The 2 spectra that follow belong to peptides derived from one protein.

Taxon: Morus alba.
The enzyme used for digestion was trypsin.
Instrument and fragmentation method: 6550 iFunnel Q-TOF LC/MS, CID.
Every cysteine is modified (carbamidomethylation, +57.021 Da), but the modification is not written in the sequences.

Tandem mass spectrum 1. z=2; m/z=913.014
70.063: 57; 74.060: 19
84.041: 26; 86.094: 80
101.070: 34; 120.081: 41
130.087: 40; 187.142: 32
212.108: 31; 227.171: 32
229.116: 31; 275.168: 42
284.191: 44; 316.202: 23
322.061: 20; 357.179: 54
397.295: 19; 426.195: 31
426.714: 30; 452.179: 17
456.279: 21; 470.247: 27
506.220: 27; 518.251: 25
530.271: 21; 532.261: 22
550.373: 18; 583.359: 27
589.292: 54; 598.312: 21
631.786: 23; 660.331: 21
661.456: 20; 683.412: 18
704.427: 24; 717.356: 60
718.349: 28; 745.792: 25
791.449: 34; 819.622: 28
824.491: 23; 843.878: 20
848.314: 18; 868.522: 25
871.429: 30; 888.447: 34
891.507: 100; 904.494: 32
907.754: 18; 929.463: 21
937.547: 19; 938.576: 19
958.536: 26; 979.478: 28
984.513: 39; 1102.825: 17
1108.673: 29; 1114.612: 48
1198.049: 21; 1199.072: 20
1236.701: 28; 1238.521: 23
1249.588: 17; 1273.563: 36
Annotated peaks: y3 at 275.168, y5 at 518.251, y6 at 589.292, y7 at 660.331, y8 at 717.356, y9 at 888.447, y11 at 1114.612, b2 at 229.116, b3 at 357.179, b5 at 598.312, b7 at 824.491, b9 at 1108.673, b10++ at 583.359, y1-NH3 at 130.087, y9-NH3 at 871.429, y10-NH3 at 984.513, parent-NH3++ at 904.494, imm(L/I) at 86.094, imm(Q) at 101.070
Best hit: LDQLQLLLK[Carbamyl]GAAENGAK
Conf.: 0.90
Runners-up: none in contention

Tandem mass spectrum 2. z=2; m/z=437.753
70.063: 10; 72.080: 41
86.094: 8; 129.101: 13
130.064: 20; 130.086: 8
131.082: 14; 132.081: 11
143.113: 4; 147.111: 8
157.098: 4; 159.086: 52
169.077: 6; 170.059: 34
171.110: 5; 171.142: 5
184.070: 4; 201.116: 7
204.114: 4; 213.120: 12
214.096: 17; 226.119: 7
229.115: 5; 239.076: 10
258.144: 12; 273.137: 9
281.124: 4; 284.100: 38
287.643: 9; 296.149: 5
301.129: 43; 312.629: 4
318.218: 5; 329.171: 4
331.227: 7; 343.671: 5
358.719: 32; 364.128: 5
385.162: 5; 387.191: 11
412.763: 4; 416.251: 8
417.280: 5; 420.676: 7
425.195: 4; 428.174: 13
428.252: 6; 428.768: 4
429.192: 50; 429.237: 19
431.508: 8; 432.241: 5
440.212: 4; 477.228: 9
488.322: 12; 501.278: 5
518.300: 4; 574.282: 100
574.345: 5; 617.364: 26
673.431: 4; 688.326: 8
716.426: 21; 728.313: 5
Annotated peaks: y1 at 147.111, y2 at 318.218, y3 at 417.280, y4 at 488.322, y5 at 617.364, y6 at 716.426, y6++ at 358.719, b3 at 258.144, b4 at 387.191, y1-H2O at 129.101, y1-NH3 at 130.086, b5-H2O at 440.212, a2 at 131.082, parent-NH3++ at 429.237, imm(V) at 72.080
Best hit: SAVEAVK[Carbamyl]K
Conf.: 0.90
Runners-up: none in contention

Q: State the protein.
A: 2,3-bisphosphoglycerate-independent phosphoglycerate mutase (L484_022764, W9SCE4, Morus notabilis).

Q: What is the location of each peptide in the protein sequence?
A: LDQLQLLLKGAAENGAK (143-159), SAVEAVKK (239-246).

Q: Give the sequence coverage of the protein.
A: They cover 25 of 559 residues (4%).